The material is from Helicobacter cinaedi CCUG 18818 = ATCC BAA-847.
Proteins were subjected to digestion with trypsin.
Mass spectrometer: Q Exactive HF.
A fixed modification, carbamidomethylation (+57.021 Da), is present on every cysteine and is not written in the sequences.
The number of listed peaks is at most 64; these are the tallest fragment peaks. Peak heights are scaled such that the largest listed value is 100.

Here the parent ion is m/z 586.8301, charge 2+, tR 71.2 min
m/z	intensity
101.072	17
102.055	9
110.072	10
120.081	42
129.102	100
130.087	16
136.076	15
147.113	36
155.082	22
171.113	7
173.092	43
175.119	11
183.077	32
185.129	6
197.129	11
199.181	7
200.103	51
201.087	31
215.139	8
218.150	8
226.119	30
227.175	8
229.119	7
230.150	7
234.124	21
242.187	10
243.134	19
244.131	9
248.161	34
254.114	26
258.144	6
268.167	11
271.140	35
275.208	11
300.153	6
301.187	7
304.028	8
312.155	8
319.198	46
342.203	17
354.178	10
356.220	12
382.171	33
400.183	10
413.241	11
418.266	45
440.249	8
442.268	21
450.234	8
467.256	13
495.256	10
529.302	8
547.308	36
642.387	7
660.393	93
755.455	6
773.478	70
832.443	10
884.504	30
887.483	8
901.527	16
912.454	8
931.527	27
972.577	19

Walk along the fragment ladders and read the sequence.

The precursor ion at m/z 586.8301 carries charge 2+, so its neutral mass is 1171.646 Da.

y series (read from the C-terminus; start 19.018, water plus a proton):
y1 147.113: +128.095 = K
y2 248.161: +101.048 = T
y3 319.198: +71.037 = A
y4 418.266: +99.068 = V
y5 547.308: +129.042 = E
y6 660.393: +113.085 = L/I
y7 773.478: +113.085 = L/I
y9 972.577: +199.099 = perhaps A + Q (order unknown)
Last y ion to whole peptide (MH+): 200.08 = perhaps A + E (order unknown)

b ions: N-terminus first, starting mass one proton (1.007):
b2 201.087: +200.080 = perhaps A + E (order unknown)
b4 400.183: +199.096 = perhaps A + Q (order unknown)

Partial sequence: {200.080}{199.096}LLEVATK. L stands for leucine or isoleucine, which have the same mass.

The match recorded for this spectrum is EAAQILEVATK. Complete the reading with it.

- EA: calculated 200.080, observed 200.080
- AQ: calculated 199.096, observed 199.096
Total: 1171.645 Da calculated, 1171.646 Da from the precursor.

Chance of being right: 99%
Ion assignments: {"y1": 147.113, "y2": 248.161, "y3": 319.198, "y4": 418.266, "y5": 547.308, "y6": 660.393, "y7": 773.478, "y9": 972.577, "b2": 201.087, "b4": 400.183, "y1-H2O": 129.102, "y1-NH3": 130.087, "y2-H2O": 230.150, "y3-H2O": 301.187, "y5-H2O": 529.302, "y6-H2O": 642.387, "y8-NH3": 884.504, "y8-H2O++": 442.268, "b2-H2O": 183.077, "b3-H2O": 254.114, "b4-H2O": 382.171, "b5-H2O": 495.256, "a1": 102.055, "a2": 173.092, "a3": 244.131, "internal-VA": 171.113, "internal-IL-CO": 199.181, "internal-AQ": 200.103, "internal-LE-CO": 215.139, "internal-IL": 227.175, "internal-EV": 229.119, "internal-LE": 243.134, "internal-AAQ": 271.140, "internal-EVA": 300.153, "internal-LEV": 342.203, "internal-ILE": 356.220, "internal-LEVA": 413.241, "imm. Q": 101.072}